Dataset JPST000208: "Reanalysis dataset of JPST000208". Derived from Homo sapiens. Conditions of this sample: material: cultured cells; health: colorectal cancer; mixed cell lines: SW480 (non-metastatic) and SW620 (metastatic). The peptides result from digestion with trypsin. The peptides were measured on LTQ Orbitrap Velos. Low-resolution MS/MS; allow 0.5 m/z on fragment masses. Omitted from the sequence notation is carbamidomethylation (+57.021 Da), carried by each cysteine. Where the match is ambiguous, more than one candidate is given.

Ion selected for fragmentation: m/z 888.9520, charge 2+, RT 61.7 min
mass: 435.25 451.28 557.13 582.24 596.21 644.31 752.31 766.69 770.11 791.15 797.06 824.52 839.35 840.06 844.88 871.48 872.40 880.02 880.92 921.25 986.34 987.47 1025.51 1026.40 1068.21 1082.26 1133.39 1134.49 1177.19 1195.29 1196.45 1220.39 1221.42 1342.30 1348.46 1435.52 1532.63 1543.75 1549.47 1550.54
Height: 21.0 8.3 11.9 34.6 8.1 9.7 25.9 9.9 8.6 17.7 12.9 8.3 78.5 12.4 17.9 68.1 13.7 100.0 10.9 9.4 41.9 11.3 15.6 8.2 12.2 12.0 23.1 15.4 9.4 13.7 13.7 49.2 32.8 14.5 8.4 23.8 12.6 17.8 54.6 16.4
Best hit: VKNSQSFFSGLFGGSSK (prob. 99%)
Modified residues: none
Calculated monoisotopic mass: 1775.8842 Da
Mass error: +2.9 ppm
Share of listed intensity explained: 76%
Protein match: Alpha-soluble NSF attachment protein (NAPA, P54920)
Protein's organism: Homo sapiens
Neutral mass: 1775.889 Da
Peak labels:
435.25 y(5)
557.13 b(5)
582.24 y(6)
644.31 b(6)
752.31 y(8)
791.15 b(7)
839.35 y(9)
880.02 prec-18^2
921.25 b(8)-17
986.34 y(10)
987.47 y(10) 13C
1025.51 b(9)
1026.40 b(9) 13C
1082.26 b(10)
1133.39 y(11)
1134.49 y(11) 13C
1195.29 b(11)
1220.39 y(12)
1221.42 y(12) 13C
1342.30 b(12)
1348.46 y(13)
1435.52 y(14)
1532.63 y(15)-17
1543.75 b(15)
1549.47 y(15)
1550.54 y(15) 13C